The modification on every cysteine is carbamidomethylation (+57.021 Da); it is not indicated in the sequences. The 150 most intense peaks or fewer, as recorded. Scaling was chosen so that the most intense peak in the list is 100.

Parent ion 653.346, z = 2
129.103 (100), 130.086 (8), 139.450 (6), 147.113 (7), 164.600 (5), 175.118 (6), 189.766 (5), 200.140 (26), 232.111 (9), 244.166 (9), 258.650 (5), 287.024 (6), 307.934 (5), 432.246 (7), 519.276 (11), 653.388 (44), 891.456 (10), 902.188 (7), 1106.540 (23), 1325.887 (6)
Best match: AKSQGMALSLGDK
Posterior probability: 90%
Modifications: none
Calculated monoisotopic mass: 1304.6758 Da
Intensity explained: 63%
Cleavages seen: 5 of 12
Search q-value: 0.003
Protein match: Coatomer subunit beta (COPB1, P53618)
Position in protein: 931-943
Species: Homo sapiens
Observed mass: 1304.677 Da
Order not shown by the fragments: A1-K2, S3-Q4, G5-L8, L10-D12
Annotated peaks: 129.103 y1-H2O, 200.140 b2, 1106.540 y11, 519.276 y5, 891.456 y9, 130.086 y1-NH3, 147.113 y1, 432.246 y4

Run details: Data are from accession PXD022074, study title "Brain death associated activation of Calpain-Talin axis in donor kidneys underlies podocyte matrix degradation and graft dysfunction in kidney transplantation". Sample: Homo sapiens. Experimental condition: run type: fraction series; material: kidney cortex biopsy, pooled; fraction: gel slice 08. Peptides were generated by digestion with trypsin. Source instrument: Q Exactive HF.